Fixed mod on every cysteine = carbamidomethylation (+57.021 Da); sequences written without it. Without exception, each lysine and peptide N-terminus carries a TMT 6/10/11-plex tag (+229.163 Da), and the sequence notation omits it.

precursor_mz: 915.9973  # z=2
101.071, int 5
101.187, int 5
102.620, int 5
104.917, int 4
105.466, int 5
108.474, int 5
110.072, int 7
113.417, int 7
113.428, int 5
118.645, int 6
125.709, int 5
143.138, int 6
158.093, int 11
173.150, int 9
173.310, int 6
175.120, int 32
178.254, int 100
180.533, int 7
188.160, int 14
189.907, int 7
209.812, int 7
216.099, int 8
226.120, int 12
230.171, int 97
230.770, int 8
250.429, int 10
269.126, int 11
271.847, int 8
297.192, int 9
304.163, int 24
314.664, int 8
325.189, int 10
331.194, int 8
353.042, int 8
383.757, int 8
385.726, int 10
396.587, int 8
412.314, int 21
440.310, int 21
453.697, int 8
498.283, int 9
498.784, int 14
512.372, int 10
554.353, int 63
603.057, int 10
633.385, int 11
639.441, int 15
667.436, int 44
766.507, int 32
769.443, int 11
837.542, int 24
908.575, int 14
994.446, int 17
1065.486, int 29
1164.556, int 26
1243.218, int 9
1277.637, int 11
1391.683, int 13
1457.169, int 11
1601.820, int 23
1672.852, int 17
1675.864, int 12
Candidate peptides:
- PINLVAASQSSTEER - confident
Mods: only the fixed ones | Precursor mass error: +6.3 ppm | Intensity explained: 53% | Bonds covered: 8 of 14 | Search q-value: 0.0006 | From protein: RNA-binding protein Hfq (hfq, B8FWE3) | Residues: 69-83 | Observed mass: 1829.980 Da
Fragment matches: 101.071: imm Q; 158.093: y1-NH3; 175.120: y1; 216.099: int. SQ; 230.171: intact tag; 304.163: y2; 412.314: a2; 440.310: b2; 453.697: y8-NH3^2; 554.353: b3; 639.441: a4; 667.436: b4; 766.507: b5; 837.542: b6; 908.575: b7; 994.446: y9; 1065.486: y10; 1164.556: y11; 1277.637: y12; 1391.683: y13

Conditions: Material from Desulfitobacterium hafniense DCB-2 was analysed. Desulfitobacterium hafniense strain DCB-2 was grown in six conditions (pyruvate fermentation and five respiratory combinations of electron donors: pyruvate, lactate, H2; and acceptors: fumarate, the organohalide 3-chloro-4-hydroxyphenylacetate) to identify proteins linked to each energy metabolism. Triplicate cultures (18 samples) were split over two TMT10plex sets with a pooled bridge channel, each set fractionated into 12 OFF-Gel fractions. Sample details: strain: DCB-2; material: cells; extract: OFF-Gel peptide fraction; fraction: 02. The protein sample was treated with trypsin for digestion. Spectra were recorded on Orbitrap Fusion Lumos using HCD fragmentation.